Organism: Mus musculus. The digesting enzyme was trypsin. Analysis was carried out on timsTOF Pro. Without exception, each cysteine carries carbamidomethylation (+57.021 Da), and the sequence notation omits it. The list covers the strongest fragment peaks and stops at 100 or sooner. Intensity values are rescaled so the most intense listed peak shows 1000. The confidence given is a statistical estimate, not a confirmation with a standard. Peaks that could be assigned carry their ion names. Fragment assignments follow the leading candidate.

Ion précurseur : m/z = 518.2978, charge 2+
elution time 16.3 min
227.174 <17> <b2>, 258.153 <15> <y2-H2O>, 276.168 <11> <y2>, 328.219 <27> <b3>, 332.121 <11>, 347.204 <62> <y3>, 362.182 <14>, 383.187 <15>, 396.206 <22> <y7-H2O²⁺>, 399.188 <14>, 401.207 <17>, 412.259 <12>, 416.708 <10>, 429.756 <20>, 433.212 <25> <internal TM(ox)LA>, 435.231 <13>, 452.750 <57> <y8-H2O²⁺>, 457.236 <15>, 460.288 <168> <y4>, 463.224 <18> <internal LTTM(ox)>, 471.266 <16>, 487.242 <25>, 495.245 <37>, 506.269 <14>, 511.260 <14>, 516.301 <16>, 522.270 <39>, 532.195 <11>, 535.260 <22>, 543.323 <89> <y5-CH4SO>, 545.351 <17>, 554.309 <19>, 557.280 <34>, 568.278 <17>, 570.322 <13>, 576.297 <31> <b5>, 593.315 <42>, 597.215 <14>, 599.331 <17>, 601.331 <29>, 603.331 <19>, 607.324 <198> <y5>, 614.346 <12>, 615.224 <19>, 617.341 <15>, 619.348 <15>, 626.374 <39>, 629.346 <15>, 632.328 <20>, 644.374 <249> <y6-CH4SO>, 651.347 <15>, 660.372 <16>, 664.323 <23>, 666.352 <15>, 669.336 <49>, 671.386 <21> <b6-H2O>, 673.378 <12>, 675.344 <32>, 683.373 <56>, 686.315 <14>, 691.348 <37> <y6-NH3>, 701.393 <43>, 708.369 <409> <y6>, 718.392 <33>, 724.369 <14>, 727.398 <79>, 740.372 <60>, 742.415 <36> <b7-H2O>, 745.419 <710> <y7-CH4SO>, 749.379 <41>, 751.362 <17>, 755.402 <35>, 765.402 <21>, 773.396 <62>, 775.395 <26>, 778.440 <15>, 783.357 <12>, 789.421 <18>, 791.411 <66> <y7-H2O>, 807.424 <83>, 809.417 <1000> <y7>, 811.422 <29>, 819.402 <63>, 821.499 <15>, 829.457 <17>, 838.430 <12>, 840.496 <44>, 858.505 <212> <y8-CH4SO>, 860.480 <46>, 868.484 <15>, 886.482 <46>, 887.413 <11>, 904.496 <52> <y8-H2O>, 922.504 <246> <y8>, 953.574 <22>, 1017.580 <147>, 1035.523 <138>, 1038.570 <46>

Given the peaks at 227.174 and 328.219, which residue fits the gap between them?
The interval measures 101.045 and matches threonine (T), residue mass 101.048.

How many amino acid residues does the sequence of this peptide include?
The peptide is 9 residues long.

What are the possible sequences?
ILTTM(ox)LATR
Match probability: 0.99

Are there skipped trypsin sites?
None were missed.

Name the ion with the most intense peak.
m/z 809.417 is assigned as y7, that is, the last 7 residues (TTMLATR), charge 1+.

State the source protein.
Calcium/calmodulin-dependent protein kinase type II subunit alpha (Camk2a, P11798), residues 303 to 311; the same sequence is also encoded elsewhere (other genes: 2).

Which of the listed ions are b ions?
b2, b3 and b5.